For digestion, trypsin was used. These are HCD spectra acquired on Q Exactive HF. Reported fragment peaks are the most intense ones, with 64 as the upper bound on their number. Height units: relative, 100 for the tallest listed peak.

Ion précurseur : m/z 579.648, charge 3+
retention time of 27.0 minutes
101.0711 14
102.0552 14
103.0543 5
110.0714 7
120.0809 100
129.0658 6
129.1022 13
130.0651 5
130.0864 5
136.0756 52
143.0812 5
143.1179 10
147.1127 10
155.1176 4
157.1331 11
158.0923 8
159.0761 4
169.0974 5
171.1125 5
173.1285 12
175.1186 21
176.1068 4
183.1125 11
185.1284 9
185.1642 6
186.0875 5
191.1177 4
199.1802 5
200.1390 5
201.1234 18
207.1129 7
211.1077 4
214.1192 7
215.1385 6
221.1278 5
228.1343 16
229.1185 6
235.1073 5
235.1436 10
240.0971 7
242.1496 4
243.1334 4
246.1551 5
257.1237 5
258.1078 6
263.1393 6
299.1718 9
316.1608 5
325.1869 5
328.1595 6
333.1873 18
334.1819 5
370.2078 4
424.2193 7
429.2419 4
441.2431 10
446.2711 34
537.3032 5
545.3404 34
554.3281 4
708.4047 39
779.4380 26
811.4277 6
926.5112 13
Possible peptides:
- LNAAALEQFAYVLSAR: confident, 99%
Modified residues: none; Molecular formula: C79H125N21O23; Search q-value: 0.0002; Observed mass: 1735.922 Da; Stretches of unproven order: L1-N2, E7-Q8
Ions assigned: 175.1186 y1 | 246.1551 y2 | 333.1873 y3 | 446.2711 y4 | 545.3404 y5 | 708.4047 y6 | 779.4380 y7 | 926.5112 y8 | 228.1343 b2 | 299.1718 b3 | 370.2078 b4 | 441.2431 b5 | 554.3281 b6 | 811.4277 b8 | 158.0923 y1-NH3 | 316.1608 y3-NH3 | 429.2419 y4-NH3 | 211.1077 b2-NH3 | 424.2193 b5-NH3 | 537.3032 b6-NH3 | 200.1390 a2 | 143.0812 int(AA) | 157.1331 int(AL-CO) | 159.0761 int(SA) | 173.1285 int(LS-CO) | 183.1125 int(LS-H2O) | 185.1284 int(AL) | 186.0875 int(NA) | 201.1234 int(LS) | 207.1129 int(AY-CO) | 214.1192 int(AAA) | 215.1385 int(LE-CO) | 235.1073 int(AY) | 235.1436 int(YV-CO) | 240.0971 int(EQ-H2O) | 243.1334 int(LE) | 257.1237 int(NAA) | 258.1078 int(EQ) | 263.1393 int(YV) | 328.1595 int(NAAA) | 101.0711 immonium Q | 102.0552 immonium E | 120.0809 immonium F | 136.0756 immonium Y